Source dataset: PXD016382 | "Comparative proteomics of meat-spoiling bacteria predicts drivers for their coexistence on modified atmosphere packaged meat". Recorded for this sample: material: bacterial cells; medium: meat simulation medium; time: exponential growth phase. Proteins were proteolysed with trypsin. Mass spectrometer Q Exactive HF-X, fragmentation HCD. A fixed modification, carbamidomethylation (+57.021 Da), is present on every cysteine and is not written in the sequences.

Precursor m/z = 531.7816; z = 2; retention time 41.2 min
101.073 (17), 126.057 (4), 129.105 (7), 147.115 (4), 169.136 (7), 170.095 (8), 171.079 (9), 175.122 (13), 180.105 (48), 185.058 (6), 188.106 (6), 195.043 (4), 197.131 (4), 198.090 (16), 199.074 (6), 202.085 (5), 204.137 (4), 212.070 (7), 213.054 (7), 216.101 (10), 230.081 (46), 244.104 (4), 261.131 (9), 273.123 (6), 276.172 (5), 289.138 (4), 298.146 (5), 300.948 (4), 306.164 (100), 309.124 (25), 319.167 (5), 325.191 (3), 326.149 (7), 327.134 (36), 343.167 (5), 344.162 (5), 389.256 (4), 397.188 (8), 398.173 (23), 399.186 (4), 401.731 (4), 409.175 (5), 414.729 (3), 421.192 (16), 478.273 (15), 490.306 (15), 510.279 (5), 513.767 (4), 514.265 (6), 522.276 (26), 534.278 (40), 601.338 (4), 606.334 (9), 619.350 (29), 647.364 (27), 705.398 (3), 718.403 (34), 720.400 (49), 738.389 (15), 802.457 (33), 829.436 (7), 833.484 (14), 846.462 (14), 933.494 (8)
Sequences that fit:
* DNLTETLTR	99%
Molecular formula: C43H75N13O18
Intensity explained: 23%
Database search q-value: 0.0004
Neutral mass: 1061.549 Da
Order not shown by the fragments: D1-N2
Peak assignments: 720.40 y6, 230.08 b2, 619.35 y5, 490.31 y4, 833.48 y7, 175.12 y1, 212.07 b2-H2O, 213.05 b2-NH3, 202.09 a2, 276.17 y2, 343.17 b3, 601.34 y5-H2O, 389.26 y3
Another precursor seems to contribute: QSQAILDMR, charge 2, m/z 531.28; its peaks: 216.10 b2, 306.16 y2, 344.16 b3, 421.19 y3, 534.28 y4, 647.36 y5, 718.40 y6, 846.46 y7, 933.49 y8